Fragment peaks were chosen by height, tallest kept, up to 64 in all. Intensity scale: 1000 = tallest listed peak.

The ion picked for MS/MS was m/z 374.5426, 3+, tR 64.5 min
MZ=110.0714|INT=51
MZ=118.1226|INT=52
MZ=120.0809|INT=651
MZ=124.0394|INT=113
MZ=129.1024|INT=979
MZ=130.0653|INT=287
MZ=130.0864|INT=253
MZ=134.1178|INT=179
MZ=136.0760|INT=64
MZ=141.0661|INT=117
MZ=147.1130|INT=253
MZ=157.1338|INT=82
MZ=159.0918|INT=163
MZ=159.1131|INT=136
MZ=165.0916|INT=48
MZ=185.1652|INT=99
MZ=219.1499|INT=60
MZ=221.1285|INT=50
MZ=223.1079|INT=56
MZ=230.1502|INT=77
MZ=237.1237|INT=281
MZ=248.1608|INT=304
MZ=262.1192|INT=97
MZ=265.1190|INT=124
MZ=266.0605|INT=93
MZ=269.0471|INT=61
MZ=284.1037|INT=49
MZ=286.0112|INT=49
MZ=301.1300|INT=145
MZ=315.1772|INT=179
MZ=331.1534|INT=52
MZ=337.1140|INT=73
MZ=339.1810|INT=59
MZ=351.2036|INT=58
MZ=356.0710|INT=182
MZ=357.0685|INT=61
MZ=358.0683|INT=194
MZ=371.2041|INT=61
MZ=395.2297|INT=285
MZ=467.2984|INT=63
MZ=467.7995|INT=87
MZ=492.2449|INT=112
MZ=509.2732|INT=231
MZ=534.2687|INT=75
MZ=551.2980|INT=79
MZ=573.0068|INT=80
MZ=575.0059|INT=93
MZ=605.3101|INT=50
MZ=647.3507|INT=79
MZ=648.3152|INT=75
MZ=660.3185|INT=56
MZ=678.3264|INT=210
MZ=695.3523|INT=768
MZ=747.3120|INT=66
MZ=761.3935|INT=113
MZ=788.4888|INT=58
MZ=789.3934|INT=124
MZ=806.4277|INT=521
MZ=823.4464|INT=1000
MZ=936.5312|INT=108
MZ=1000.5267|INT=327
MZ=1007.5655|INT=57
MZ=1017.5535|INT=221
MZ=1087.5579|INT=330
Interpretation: NAIKWNFTK
Posterior probability: 99%
Could also be: n/a
Modifications: none; Molecular formula: C53H80N14O13; Error: +2.7 ppm; Cleavages seen: 8 of 8; Organism: Homo sapiens; Measured neutral mass: 1120.606 Da; Order not fixed by the main ion series: none
Peak identities: {"120.08": "imm F", "129.10": "y1-18", "130.09": "y1-17", "147.11": "y1", "159.09": "imm W", "230.15": "y2-18", "248.16": "y2", "262.12": "int(NF)", "301.13": "int(WN)", "395.23": "y3", "492.24": "y4-17", "509.27": "y4", "678.33": "y5-17", "695.35": "y5", "806.43": "y6-17", "823.45": "y6", "936.53": "y7", "1007.57": "y8"}

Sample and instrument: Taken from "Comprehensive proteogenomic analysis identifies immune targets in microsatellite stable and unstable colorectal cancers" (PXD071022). The sample under study is from Homo sapiens. The sample: material: primary tumor tissue (colon); clinical group: gastrointestinal stromal tumor; extract: HLA class I peptides (W6/32 immunoprecipitation). The peptides were analyzed without enzymatic digestion. For these measurements the instrument was Orbitrap Ascend.